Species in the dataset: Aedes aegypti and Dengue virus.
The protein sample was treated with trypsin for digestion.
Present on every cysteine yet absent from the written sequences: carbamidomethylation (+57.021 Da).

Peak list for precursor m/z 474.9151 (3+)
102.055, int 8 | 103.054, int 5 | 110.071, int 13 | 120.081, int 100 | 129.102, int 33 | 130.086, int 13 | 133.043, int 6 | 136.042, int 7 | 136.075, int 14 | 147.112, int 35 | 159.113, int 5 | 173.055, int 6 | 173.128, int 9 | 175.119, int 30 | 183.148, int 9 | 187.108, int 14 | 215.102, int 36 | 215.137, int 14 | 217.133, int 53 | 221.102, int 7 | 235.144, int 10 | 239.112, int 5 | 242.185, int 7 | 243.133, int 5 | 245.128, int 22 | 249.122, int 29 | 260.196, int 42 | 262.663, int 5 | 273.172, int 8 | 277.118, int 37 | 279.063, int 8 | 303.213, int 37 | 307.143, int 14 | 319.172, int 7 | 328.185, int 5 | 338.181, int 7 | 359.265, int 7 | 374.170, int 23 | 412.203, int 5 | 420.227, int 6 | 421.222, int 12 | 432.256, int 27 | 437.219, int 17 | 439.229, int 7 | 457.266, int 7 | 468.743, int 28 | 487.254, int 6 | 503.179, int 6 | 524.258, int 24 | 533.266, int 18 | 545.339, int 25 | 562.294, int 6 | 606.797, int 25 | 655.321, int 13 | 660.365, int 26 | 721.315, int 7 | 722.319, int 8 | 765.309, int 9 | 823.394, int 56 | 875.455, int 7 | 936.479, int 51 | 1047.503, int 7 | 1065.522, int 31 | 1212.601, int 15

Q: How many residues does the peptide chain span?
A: The peptide has 11 residues.

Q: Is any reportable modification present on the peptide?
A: Modified: yes (dioxidation on M6).

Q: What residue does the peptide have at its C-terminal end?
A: That is arginine (R).

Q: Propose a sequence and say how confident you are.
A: IPFEIM[Dioxidation]DLEKR, fairly confident

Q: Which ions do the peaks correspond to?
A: 175.119 is y1 +R, 303.213 is y2 +K, 432.256 is y3 +E, 545.339 is y4 +L, 273.172 is y4²⁺, 660.365 is y5 +D, 823.394 is y6 +M[Dioxidation], 412.203 is y6²⁺, 936.479 is y7 +I, 468.743 is y7²⁺, 1065.522 is y8 +E, 533.266 is y8²⁺, 606.797 is y9²⁺ +F, 655.321 is y10²⁺ +P, 437.219 is y10³⁺, 487.254 is b4, 1047.503 is y8-H2O, 524.258 is y8-H2O²⁺, 183.148 is a2, 215.137 is EI-CO internal, 217.133 is PF-CO internal, 243.133 is EI internal, 245.128 is PF internal, 249.122 is FE-CO internal, 277.118 is FE internal, 279.063 is M[Dioxidation]D internal, 374.170 is PFE internal, 765.309 is PFEIM[Dioxidation]D internal, 102.055 is immonium E, 120.081 is immonium F